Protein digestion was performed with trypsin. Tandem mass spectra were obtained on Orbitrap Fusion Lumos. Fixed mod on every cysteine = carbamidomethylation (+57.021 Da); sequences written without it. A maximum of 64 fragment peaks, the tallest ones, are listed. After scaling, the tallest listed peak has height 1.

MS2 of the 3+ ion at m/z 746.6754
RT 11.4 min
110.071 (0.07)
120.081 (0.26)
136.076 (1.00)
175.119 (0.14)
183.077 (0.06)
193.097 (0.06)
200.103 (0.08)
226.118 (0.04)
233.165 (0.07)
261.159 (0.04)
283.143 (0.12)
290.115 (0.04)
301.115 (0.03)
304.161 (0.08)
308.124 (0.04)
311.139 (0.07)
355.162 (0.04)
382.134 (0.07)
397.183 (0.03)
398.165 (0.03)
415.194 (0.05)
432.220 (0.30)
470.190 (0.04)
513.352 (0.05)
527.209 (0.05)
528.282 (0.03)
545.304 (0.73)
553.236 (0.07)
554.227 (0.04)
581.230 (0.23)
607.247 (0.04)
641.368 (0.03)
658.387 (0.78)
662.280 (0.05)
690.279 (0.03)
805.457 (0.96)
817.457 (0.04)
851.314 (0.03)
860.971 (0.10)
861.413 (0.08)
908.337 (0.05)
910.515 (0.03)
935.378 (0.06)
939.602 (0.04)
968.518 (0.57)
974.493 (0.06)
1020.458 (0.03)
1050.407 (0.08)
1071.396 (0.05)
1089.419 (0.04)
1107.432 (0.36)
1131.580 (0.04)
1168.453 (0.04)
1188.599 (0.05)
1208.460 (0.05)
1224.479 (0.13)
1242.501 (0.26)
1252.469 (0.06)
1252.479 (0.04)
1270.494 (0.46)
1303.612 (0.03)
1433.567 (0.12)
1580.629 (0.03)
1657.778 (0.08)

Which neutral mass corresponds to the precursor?
2237.004 Da, the result of (m/z minus 1.00728) times 3.

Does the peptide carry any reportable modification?
None.

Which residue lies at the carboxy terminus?
Arginine [R].

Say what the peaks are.
175.12 = y1; 304.16 = y2; 432.22 = y3; 545.30 = y4; 658.39 = y5; 805.46 = y6; 968.52 = y7; 1131.58 = y8; 1188.60 = y9; 1657.78 = y13; 200.10 = b2; 581.23 = b5; 935.38 = b8; 1050.41 = b9; 1107.43 = b10; 1270.49 = b11; 1433.57 = b12; 1580.63 = b13; 415.19 = y3-NH3; 528.28 = y4-NH3; 183.08 = b2-NH3; 1089.42 = b10-H2O; 1252.48 = b11-H2O; 553.24 = a5; 1242.50 = a11; 226.12 = int. PQ; 233.17 = int. FL-CO; 261.16 = int. FL; 283.14 = int. YF-CO; 311.14 = int. YF; 355.16 = int. PQE; 382.13 = int. DEH; 470.19 = int. PQED; 527.21 = int. PQEDG; 110.07 = H immonium; 120.08 = F immonium; 136.08 = Y immonium

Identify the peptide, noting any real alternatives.
AQDEHPQEDGYYFLLQER
Confidence: 99%

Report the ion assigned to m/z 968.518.
What appears at m/z 968.518 is y7, namely the last 7 residues (YFLLQER), charge 1+.

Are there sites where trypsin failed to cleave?
Count: 0.

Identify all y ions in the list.
y1, y2, y3, y4, y5, y6, y7, y8, y9 and y13.

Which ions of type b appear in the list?
b2, b5, b8, b9, b10, b11, b12 and b13.